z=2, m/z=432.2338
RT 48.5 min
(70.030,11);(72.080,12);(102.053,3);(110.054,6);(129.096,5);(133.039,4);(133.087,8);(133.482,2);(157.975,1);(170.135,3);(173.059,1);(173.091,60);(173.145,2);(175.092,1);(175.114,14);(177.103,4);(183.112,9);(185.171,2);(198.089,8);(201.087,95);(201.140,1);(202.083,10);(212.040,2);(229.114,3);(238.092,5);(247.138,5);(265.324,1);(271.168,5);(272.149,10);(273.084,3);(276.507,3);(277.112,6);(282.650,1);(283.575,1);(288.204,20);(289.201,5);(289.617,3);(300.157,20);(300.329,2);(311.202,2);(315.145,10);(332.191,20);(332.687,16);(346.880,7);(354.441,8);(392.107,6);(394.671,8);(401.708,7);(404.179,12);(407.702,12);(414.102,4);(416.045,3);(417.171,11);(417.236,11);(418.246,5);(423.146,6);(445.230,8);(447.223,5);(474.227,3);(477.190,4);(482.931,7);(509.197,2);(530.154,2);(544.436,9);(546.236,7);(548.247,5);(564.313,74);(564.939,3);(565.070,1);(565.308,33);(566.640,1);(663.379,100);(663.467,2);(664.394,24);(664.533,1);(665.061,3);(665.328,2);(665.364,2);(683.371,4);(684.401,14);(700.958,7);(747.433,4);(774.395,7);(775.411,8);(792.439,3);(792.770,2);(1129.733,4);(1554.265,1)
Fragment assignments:
m/z 288.204: y2 +IR
m/z 564.313: y4 +FE
m/z 663.379: y5 +V
m/z 332.191: y5++
m/z 792.439: y6 +E
m/z 201.087: b2 +AE
m/z 300.157: b3 +V
m/z 447.223: b4 +F
m/z 775.411: y6-NH3
m/z 173.091: a2
m/z 72.080: imm(V)
Top candidate: AEVFEIR (95%)
PTMs: none; Formula: C39H62N10O12; Theoretical neutral mass: 862.4549 Da; Cleavages seen: 5 of 6

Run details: The specimen is from Haloferax mediterranei ATCC 33500. The sample: strain: R-4 (ATCC 33500); material: membrane fraction (detergent micelles); genotype: wild type; treatment: anaerobic with 50 mM nitrate (denitrifying); time: 6 days anaerobic incubation; medium: 20% salt water with 0.5% yeast extract; extract: Triton X-100 solubilised membrane proteins; method: reversed-phase peptide LC, positive ESI QTOF, Auto MS/MS. Digestion: trypsin. Fragmentation was carried out by CID.